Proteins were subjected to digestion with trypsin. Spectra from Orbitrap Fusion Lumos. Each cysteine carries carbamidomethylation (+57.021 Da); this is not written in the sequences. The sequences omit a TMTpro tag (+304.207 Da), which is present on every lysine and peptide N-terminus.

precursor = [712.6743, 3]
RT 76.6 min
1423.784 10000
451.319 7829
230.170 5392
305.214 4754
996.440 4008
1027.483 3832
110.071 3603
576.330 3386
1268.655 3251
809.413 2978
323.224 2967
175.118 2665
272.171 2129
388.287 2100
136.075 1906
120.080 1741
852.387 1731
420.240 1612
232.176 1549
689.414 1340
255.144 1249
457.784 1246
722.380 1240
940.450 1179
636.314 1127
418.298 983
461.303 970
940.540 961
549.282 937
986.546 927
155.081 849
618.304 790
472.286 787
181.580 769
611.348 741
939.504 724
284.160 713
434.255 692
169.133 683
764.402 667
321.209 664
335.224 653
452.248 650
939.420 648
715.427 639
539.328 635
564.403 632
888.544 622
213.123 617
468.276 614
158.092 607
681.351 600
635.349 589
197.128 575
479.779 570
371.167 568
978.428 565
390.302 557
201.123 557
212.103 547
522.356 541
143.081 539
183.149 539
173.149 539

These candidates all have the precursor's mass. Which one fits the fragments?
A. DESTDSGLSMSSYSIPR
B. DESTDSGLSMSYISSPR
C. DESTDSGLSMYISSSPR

DESTDSGLSMSSYSIPR, candidate A. Looking at matched b and y ions, we get 14 for A, 12 for B and 11 for C.

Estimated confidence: 0.99
Peak identities: 136.075 Imm-Y | 158.092 y1-NH3 | 175.118 y1 | 255.144 y2-NH3 | 272.171 y2 | 305.214 tag ion | 420.240 b1 | 472.286 y4 | 549.282 b2 | 618.304 b3-H2O | 635.349 y5 | 636.314 b3 | 722.380 y6 | 809.413 y7 | 852.387 b5 | 939.420 b6 | 940.450 y8 | 978.428 b7-H2O | 996.440 b7 | 1027.483 y9